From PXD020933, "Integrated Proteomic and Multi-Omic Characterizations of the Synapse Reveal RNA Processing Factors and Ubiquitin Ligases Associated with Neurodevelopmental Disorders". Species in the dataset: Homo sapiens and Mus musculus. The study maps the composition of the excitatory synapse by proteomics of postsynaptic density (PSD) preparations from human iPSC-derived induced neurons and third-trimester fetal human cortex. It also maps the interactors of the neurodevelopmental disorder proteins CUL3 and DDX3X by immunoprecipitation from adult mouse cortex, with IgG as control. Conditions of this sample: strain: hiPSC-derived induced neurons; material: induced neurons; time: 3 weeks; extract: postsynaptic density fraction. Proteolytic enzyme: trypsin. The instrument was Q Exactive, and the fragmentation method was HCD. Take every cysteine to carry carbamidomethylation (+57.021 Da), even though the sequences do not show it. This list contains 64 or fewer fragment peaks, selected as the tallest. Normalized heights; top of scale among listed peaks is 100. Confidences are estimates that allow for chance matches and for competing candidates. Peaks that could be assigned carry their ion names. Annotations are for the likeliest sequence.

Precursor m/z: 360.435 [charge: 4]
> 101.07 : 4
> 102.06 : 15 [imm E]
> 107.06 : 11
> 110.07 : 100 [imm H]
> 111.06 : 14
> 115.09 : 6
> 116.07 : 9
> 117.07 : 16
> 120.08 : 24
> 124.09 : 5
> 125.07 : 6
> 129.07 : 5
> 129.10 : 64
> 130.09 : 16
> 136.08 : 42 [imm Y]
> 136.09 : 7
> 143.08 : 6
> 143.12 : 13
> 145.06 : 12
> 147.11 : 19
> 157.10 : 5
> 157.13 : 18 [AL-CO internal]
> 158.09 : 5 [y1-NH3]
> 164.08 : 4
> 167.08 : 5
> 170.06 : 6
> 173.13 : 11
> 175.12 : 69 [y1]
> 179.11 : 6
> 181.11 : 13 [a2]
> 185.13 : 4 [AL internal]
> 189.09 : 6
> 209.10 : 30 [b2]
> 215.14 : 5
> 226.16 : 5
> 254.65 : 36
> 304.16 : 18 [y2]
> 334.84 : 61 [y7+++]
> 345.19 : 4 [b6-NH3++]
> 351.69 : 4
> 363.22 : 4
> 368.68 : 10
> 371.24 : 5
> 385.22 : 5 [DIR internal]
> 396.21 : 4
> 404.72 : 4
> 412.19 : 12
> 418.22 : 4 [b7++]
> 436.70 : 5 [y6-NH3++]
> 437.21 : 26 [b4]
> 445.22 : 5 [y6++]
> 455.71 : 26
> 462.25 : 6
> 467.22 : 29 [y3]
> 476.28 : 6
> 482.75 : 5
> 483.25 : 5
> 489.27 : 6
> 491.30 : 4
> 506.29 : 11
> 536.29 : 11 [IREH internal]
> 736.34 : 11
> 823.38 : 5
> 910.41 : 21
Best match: HALDIREHYER
Probability: 0.99
Other possibilities: none found
Mods: none | Calculated mass: 1437.7113 Da | Cleavages seen: 7 of 10 | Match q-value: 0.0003